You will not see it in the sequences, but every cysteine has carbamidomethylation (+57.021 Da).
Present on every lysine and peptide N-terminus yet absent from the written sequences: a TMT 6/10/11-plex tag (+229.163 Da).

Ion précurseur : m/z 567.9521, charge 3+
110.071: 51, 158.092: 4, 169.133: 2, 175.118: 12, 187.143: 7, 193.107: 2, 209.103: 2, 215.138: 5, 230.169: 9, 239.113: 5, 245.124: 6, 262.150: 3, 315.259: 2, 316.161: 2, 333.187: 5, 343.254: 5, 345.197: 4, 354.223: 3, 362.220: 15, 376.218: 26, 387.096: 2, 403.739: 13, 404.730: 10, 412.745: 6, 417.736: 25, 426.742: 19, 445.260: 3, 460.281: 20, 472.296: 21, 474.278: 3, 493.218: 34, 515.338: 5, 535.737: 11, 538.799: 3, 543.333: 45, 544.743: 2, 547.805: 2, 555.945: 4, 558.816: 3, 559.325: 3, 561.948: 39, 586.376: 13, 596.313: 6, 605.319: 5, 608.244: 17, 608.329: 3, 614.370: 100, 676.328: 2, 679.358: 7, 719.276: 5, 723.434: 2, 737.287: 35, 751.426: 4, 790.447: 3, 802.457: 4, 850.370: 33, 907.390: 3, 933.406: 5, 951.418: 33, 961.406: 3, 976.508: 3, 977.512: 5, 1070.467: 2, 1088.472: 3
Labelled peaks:
175.118: y1
262.150: y2
333.187: y3
493.218: y4
608.244: y5
737.287: y6
850.370: y7
951.418: y8
1088.472: y9
544.743: y9^2+
343.254: b1
472.296: b2
543.333: b3
614.370: b4
751.426: b5
376.218: b5^2+
426.742: b6^2+
547.805: b8^2+
605.319: b9^2+
158.092: y1-NH3
245.124: y2-NH3
316.161: y3-NH3
719.276: y6-H2O
933.406: y8-H2O
1070.467: y9-H2O
535.737: y9-H2O^2+
417.736: b6-H2O^2+
474.278: b7-H2O^2+
538.799: b8-H2O^2+
596.313: b9-H2O^2+
676.328: b10-H2O^2+
315.259: a1
515.338: a3
586.376: a4
723.434: a5
561.948: precursor-H2O^3+
187.143: internal-TL-CO
209.103: internal-AH
215.138: internal-TL
239.113: internal-HT
110.071: H immonium
230.169: whole tag
Possible peptides:
- LEAAHTLEDCASR 99%
Monoisotopic mass: 1700.8355 Da
Mass error: -0.6 ppm
Matched intensity: 84%
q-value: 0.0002
Order taken from the database: none

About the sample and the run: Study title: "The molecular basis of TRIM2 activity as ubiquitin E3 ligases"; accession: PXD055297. The study covers Homo sapiens and Mus musculus. Conditions of this sample: method: TMT isobaric labelling, high pH reversed-phase fractionation, nanoLC-MS/MS DDA; fraction: fraction 7. Proteins were cut into peptides with trypsin. Method used for fragmentation: HCD.